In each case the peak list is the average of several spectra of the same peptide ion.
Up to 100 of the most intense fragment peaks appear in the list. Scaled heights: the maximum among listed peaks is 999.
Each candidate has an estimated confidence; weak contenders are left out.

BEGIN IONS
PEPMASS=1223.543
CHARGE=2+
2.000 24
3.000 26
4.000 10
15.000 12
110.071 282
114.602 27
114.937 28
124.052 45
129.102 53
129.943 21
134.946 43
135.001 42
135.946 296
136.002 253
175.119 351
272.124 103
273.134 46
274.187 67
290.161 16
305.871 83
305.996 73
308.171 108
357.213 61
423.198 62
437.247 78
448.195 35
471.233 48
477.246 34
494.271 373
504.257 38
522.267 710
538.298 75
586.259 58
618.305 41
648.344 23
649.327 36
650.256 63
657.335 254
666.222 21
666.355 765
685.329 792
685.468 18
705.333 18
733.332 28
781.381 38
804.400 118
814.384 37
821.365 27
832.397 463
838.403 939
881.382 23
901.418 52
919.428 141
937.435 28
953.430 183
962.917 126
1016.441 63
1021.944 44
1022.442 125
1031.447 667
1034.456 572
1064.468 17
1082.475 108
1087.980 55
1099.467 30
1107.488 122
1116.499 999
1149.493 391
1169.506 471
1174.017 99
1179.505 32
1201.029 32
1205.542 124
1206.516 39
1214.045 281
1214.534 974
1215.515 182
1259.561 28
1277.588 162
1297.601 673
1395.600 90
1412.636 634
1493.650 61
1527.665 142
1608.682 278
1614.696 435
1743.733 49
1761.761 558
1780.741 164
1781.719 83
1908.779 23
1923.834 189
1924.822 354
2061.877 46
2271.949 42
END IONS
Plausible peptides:
1. VDGLHYFSDN[Deamidated]KSEDGDQTYVR (99%)
Modifications: deamidation on N10; Chemical formula: C105H152N28O40; Monoisotopic mass: 2445.0721 Da; Intensity explained: 86%; Backbone bonds with an ion: 20 of 20; Stretches of unproven order: none
Identified fragments:
- 1116.499: y19++
- 1214.534: prec-H2O++
- 838.403: y7
- 685.329: b6
- 666.355: y5
- 522.267: b5
- 1297.601: y11
- 1031.447: y17++
- 1412.636: y12
- 1034.456: b9
- 1761.761: y15
- 1169.506: y10
- 832.397: b7
- 1614.696: y14
- 1149.493: b10
- 494.271: a5
- 1924.822: y16
- 175.119: y1
- 110.071: immonium H
- 1608.682: b14
- 657.335: a6
- 953.430: y8
- 1780.741: b16
- 1277.588: b11
- 1527.665: y13
- 919.428: b8
- 962.917: y16++
- 1022.442: y17-H2O++
- 1107.488: y19-H2O++
- 804.400: a7
- 308.171: internal-GLH
- 1082.475: y9
- 272.124: b3
- 1174.017: y20++
- 1395.600: y12-NH3
- 1781.719: b16 iso1
- 437.247: y3
- 538.298: y4
- 274.187: y2
- 1016.441: b9-H2O
- 423.198: internal-DGLH
- 1493.650: b13
- 1087.980: y18++
- 901.418: b8-H2O
- 1743.733: y15-H2O
- 471.233: internal-GLHY
- 2061.877: y17
- 2271.949: b20
- 504.257: b5-H2O
- 781.381: y6
- 814.384: b7-H2O
- 448.195: internal-HYF
- 1259.561: b11-H2O
- 881.382: y15++
- 648.344: y5-H2O
- 1908.779: b17
- 1064.468: y9-H2O

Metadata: The sample derives from Escherichia coli. Tandem mass spectra were obtained by HCD.